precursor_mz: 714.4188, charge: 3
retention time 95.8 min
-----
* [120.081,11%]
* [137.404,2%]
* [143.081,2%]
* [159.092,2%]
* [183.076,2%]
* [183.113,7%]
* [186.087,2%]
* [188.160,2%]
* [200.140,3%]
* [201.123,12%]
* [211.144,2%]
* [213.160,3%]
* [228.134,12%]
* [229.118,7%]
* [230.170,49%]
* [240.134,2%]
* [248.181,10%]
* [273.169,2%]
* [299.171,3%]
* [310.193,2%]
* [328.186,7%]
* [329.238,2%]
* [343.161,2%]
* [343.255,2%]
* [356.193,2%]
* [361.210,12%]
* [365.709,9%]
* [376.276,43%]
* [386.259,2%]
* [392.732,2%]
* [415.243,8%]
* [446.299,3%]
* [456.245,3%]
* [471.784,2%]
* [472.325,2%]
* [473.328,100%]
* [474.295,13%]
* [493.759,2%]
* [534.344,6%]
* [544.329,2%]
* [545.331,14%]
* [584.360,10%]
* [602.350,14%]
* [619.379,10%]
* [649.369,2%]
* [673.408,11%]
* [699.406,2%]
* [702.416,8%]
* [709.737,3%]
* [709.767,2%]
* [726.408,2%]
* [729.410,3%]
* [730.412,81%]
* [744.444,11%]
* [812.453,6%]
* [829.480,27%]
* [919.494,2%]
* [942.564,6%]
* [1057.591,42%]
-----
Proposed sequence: [TMT6plex]-MIAGQVLDINLAAEPK[TMT6plex]
Posterior probability: 0.99
Mods: a TMT 6/10/11-plex tag on the N-terminus and a TMT 6/10/11-plex tag on K16; Precursor mass error: +0.7 ppm; Explained intensity: 82%; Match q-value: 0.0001; Measured neutral mass: 2140.235 Da; Order not fixed by the main ion series: I9-L11, A13-E14
Peak annotations: 143.081 int(AA); 186.087 int(GQ); 200.140 int(QV-CO); 201.123 int(LD-CO); 213.160 int(VL); 228.134 int(QV); 229.118 int(LD); 230.170 cleaved tag; 299.171 int(NLA); 328.186 int(VLD); 343.161 int(DIN); 356.193 int(AGQV); 361.210 b1; 376.276 y1; 446.299 a2; 456.245 int(QVLD); 473.328 y2; 474.295 b2; 545.331 b3; 584.360 y3-H2O; 602.350 b4; 673.408 y4; 702.416 a5; 730.412 b5; 744.444 y5; 812.453 b6-NH3; 829.480 b6; 942.564 b7; 1057.591 b8

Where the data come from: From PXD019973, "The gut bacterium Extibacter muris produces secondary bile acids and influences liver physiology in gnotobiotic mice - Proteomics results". Origin (species): Mus musculus. The sample: material: liver. Protease for the digest: trypsin. Acquired on Q Exactive HF.